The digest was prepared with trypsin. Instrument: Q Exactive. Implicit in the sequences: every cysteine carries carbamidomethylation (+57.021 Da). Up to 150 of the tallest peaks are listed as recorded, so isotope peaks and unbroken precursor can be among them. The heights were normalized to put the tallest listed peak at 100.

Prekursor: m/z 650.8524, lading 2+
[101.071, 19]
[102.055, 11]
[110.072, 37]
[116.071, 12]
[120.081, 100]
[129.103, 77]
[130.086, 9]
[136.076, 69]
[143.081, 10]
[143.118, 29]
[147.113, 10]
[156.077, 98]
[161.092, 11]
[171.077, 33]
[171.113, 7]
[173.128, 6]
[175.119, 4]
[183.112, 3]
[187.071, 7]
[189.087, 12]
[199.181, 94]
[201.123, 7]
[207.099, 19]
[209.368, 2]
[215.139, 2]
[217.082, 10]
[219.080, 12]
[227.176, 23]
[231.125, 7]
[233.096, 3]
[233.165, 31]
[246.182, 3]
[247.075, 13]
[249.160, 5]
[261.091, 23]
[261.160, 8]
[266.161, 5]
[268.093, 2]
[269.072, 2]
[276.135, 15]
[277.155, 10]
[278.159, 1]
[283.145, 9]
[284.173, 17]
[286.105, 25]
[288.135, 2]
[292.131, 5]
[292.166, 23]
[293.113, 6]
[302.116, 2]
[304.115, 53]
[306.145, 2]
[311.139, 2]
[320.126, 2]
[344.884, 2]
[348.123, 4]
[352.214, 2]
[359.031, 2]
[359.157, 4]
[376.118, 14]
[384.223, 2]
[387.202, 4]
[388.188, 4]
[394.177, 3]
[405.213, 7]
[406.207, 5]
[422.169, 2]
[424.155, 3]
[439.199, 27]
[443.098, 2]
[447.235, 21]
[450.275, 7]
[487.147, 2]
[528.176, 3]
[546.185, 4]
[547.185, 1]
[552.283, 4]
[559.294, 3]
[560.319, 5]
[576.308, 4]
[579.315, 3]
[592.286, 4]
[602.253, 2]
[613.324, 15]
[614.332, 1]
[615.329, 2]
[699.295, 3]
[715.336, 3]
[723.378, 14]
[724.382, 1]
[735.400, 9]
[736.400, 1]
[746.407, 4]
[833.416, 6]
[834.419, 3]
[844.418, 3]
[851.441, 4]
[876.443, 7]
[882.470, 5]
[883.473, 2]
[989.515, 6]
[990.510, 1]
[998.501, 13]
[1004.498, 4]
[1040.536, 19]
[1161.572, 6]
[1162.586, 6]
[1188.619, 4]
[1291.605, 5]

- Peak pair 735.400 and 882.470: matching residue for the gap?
  Observed difference: 147.070. Matching residue: phenylalanine (F). Residue mass: 147.068.

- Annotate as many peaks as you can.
  147.113 [y(1)], 246.182 [y(2)], 450.275 [y(4)], 579.315 [y(5)], 735.400 [y(7)], 882.470 [y(8)], 1040.536 [y(10)], 261.160 [b(2)], 851.441 [b(8)], 129.103 [y(1)-H2O], 130.086 [y(1)-NH3], 833.416 [b(8)-H2O], 233.165 [a(2)], 102.055 [imm. E], 120.081 [imm. F], 736.400 [y(7) M+1], 834.419 [b(8)-H2O M+1], 883.473 [y(8) M+1]

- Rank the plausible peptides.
  IFGTFGVEGFVK 99%
Probable second peptide in the scan: ILSTDMEYFQYLYKH, 3+, precursor 650.98. Ions: 156.077 [y(1)], 227.176 [b(2)], 284.173 [y(2)], 447.235 [y(3)], 560.319 [y(4)], 723.378 [y(5)], 1161.572 [y(8)]